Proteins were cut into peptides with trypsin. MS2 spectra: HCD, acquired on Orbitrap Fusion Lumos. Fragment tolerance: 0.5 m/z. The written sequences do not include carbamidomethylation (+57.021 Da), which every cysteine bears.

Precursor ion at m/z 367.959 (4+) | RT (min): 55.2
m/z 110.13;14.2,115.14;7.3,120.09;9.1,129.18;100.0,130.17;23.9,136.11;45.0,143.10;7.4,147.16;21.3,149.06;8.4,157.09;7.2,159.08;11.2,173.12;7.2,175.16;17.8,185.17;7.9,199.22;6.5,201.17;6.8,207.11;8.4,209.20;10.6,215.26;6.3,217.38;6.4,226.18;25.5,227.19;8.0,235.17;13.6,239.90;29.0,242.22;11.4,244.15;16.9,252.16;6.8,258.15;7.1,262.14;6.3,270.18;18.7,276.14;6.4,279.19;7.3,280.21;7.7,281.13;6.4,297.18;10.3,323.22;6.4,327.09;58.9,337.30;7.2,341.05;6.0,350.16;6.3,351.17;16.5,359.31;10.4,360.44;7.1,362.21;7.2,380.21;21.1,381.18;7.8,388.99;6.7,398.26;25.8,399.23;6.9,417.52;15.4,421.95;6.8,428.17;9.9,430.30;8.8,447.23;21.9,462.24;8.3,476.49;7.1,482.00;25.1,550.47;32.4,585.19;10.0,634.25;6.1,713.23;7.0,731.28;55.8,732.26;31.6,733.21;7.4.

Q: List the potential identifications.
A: KPATVLKPGDWEK (0.99)

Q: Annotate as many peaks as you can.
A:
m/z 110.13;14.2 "unassigned",115.14;7.3 "unassigned",120.09;9.1 "unassigned",129.18;100.0 "y1-H2O",130.17;23.9 "unassigned",136.11;45.0 "unassigned",143.10;7.4 "unassigned",147.16;21.3 "y1",149.06;8.4 "unassigned",157.09;7.2 "unassigned",159.08;11.2 "imm(W)",173.12;7.2 "unassigned",175.16;17.8 "unassigned",185.17;7.9 "unassigned",199.22;6.5 "unassigned",201.17;6.8 "unassigned",207.11;8.4 "unassigned",209.20;10.6 "b2-NH3",215.26;6.3 "unassigned",217.38;6.4 "unassigned",226.18;25.5 "b2",227.19;8.0 "unassigned",235.17;13.6 "unassigned",239.90;29.0 "unassigned",242.22;11.4 "unassigned",244.15;16.9 "unassigned",252.16;6.8 "unassigned",258.15;7.1 "y2-H2O",262.14;6.3 "unassigned",270.18;18.7 "unassigned",276.14;6.4 "y2",279.19;7.3 "unassigned",280.21;7.7 "unassigned",281.13;6.4 "unassigned",297.18;10.3 "b3",323.22;6.4 "unassigned",327.09;58.9 "unassigned",337.30;7.2 "unassigned",341.05;6.0 "unassigned",350.16;6.3 "unassigned",351.17;16.5 "unassigned",359.31;10.4 "unassigned",360.44;7.1 "unassigned",362.21;7.2 "unassigned",380.21;21.1 "b4-H2O",381.18;7.8 "unassigned",388.99;6.7 "unassigned",398.26;25.8 "b4",399.23;6.9 "b4 isotope",417.52;15.4 "unassigned",421.95;6.8 "unassigned",428.17;9.9 "unassigned",430.30;8.8 "y7++",447.23;21.9 "b9++",462.24;8.3 "y3",476.49;7.1 "unassigned",482.00;25.1 "unassigned",550.47;32.4 "unassigned",585.19;10.0 "unassigned",634.25;6.1 "y5",713.23;7.0 "unassigned",731.28;55.8 "y6",732.26;31.6 "y6 isotope",733.21;7.4 "unassigned".

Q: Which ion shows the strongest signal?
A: At m/z 129.18: y1-H2O, corresponding to the last residue (K), charge 1+ after loss of water.

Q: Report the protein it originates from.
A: 5'-3' exoribonuclease 2 (Xrn2, Q9DBR1), residues 776 to 788.

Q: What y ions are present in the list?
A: y1, y2, y3, y5, y6 and y7.

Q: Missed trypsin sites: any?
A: No site was missed.